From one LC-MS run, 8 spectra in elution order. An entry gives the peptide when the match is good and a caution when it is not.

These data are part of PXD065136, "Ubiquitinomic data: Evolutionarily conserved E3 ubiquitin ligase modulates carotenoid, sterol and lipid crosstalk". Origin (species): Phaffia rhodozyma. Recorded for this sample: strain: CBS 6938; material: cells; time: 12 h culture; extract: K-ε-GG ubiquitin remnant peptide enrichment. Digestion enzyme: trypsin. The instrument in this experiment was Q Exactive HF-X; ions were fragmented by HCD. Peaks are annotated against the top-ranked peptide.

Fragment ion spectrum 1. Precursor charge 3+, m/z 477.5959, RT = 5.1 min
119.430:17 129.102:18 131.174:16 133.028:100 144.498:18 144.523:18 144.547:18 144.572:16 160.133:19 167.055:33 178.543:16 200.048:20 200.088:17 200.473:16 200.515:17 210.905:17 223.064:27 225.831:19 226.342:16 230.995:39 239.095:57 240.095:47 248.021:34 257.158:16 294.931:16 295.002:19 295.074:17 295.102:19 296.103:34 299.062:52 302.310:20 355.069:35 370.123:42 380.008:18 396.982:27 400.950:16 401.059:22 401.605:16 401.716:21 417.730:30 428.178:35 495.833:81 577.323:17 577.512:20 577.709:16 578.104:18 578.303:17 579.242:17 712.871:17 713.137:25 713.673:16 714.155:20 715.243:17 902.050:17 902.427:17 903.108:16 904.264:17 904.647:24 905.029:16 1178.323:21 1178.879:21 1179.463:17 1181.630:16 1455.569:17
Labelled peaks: none made
Proposed sequence: none found

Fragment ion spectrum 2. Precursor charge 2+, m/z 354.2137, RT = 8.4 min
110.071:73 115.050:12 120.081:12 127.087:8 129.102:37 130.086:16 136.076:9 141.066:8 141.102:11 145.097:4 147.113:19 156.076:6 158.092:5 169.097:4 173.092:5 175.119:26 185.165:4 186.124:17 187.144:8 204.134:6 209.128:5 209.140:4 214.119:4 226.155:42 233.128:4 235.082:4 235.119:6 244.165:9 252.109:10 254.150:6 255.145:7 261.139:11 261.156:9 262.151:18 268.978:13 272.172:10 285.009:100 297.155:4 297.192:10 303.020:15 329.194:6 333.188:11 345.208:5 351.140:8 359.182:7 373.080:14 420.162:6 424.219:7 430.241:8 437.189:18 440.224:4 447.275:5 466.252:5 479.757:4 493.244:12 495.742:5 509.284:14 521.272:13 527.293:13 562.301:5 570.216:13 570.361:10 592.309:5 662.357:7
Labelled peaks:
110.071: imm(H)
129.102: y1-18
130.086: y1-17
147.113: y1
186.124: y2-18
204.134: y2
235.119: b2
345.208: prec-18^2
570.361: y6
Proposed sequence: HPGVIGK
How sure: uncertain

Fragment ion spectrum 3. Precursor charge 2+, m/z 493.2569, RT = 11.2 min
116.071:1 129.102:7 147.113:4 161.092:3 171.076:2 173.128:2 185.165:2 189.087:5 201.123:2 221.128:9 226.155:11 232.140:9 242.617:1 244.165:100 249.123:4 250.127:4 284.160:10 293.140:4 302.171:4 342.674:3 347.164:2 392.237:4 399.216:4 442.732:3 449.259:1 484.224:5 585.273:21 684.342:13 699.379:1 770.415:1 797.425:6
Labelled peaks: none made
Proposed sequence: unknown

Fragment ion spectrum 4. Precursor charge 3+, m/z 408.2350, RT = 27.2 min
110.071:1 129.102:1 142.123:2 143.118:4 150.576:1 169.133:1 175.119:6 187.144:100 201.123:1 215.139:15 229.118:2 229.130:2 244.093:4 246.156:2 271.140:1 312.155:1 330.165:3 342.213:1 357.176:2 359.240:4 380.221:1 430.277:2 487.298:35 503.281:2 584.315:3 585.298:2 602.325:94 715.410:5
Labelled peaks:
110.071: imm(H)
380.221: y6^2
503.281: b5-18
Proposed sequence: HVNIGDVVKK(+114.04)
How sure: outside chance
Other possibilities: HVNIGDVVK(+114.04)K [outside chance]; KTTLDRSVFR [outside chance]
Probably co-isolated: TLDGAIAR [z=2] - y1 175.119, b2 215.139, y2 246.156, b3 330.165, y3 359.240, y4 430.277, y5 487.298, y6 602.325, y7 715.410

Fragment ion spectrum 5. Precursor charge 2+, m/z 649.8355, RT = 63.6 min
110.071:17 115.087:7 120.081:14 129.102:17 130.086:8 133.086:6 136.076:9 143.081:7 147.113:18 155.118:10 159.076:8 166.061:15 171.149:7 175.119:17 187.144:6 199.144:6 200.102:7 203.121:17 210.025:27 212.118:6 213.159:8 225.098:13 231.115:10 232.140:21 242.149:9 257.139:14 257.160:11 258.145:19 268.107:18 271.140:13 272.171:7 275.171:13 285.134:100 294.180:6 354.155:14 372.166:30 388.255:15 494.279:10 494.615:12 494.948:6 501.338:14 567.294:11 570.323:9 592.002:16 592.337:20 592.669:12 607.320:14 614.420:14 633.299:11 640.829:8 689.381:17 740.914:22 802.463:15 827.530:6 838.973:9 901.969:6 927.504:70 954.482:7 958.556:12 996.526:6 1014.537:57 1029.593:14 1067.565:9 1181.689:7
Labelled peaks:
110.071: imm(H)
120.081: imm(F)
175.119: y1
257.139: a2
285.134: b2
354.155: b3-18
372.166: b3
567.294: y10-18^2
640.829: prec-18^2
927.504: y8
996.526: y9-18
1014.537: y9
Proposed sequence: FHSPAAWVVER
How sure: favoured
Probably co-isolated: AAQAGVLGLGESVK [z=2] - b2 143.081, y1 147.113, b3 271.140, y7 689.381, y8 802.463, y10 958.556, y11 1029.593

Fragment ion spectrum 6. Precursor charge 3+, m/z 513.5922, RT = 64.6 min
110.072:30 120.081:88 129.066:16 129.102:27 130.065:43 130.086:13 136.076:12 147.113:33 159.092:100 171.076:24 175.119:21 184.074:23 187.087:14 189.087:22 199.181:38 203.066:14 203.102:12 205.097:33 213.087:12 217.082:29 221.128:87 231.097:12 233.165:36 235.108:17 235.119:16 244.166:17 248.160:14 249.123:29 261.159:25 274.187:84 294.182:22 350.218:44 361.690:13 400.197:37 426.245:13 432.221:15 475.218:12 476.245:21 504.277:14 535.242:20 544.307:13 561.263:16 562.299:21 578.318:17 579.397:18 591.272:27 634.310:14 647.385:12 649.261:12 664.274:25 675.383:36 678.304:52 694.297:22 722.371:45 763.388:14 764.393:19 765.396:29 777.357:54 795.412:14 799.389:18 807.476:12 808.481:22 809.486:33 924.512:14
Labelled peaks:
110.072: imm(H)
159.092: imm(W)
175.119: y1
274.187: y2
350.218: b3
476.245: y4
562.299: b5
591.272: y5
647.385: a6
675.383: b6
678.304: y6
Proposed sequence: VIHPDIWSDSDVR
How sure: secure
Share of listed intensity explained: 26% | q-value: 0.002

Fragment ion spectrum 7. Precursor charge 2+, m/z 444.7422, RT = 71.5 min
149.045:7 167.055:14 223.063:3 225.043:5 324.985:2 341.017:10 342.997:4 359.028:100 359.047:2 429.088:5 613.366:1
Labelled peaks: none made
Proposed sequence: MSPWVLR
How sure: outside chance

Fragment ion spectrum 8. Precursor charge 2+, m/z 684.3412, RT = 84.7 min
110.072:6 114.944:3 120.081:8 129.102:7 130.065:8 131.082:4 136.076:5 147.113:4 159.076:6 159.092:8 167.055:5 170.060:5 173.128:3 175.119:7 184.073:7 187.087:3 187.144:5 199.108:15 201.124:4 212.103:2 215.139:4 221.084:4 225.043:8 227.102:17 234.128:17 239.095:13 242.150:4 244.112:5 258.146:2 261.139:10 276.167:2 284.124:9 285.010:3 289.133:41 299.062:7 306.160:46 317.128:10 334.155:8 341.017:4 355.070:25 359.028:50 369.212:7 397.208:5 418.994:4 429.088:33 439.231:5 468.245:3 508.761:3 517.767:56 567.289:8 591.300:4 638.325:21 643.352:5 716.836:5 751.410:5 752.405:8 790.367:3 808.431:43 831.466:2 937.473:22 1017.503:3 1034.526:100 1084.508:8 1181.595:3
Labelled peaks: none made
Proposed sequence: not identified